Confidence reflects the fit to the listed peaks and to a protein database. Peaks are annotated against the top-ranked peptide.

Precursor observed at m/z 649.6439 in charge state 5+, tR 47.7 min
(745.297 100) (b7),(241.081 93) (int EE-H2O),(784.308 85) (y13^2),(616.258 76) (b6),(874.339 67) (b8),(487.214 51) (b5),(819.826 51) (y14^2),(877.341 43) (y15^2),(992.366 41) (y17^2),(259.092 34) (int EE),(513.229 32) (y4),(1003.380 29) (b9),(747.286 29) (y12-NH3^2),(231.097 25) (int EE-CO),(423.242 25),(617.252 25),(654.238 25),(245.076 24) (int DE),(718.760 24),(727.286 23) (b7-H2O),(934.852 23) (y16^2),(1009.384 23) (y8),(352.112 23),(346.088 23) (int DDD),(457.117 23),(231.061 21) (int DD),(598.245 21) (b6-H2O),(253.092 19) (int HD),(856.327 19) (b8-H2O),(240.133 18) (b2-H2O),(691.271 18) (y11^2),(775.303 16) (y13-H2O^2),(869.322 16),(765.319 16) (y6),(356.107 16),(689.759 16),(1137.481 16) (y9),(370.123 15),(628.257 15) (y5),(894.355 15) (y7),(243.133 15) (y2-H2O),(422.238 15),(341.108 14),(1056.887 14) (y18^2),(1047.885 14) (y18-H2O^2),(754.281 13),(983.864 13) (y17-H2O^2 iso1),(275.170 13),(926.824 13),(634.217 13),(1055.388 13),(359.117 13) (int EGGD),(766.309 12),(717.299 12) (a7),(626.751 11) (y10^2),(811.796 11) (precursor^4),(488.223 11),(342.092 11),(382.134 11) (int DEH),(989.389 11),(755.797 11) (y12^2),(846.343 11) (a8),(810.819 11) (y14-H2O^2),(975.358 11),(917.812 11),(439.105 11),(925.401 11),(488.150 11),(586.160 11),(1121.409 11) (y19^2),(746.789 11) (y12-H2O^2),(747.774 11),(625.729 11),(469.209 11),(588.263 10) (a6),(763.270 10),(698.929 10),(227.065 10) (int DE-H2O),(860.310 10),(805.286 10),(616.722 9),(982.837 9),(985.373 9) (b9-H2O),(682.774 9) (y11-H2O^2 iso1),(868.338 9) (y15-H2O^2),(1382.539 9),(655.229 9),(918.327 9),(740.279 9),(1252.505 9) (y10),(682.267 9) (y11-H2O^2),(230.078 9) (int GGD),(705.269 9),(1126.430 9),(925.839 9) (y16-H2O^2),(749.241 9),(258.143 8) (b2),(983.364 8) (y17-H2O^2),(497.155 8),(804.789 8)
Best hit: KEGGDEEEEEEDDDAGEEDKDEHDHDEL, firm
Modifications: none
Formula: C126H182N34O67
Theoretical neutral mass: 3243.1880 Da
Precursor mass error: -1.5 ppm
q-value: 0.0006
Residues the ladder does not order: K1-E2, G3-D5, H25-L28

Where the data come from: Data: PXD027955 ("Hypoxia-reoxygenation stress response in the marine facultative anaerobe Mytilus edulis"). The sample originates from Mytilus edulis. Digestive gland mitochondria; Pro-Q Diamond phosphoprotein enrichment; short SDS-PAGE, in-gel reduction, alkylation, trypsin digestion, StageTip cleanup; nano-LC reversed phase ESI-MS/MS on Q Exactive Plus, label-free. Proteolysis: trypsin.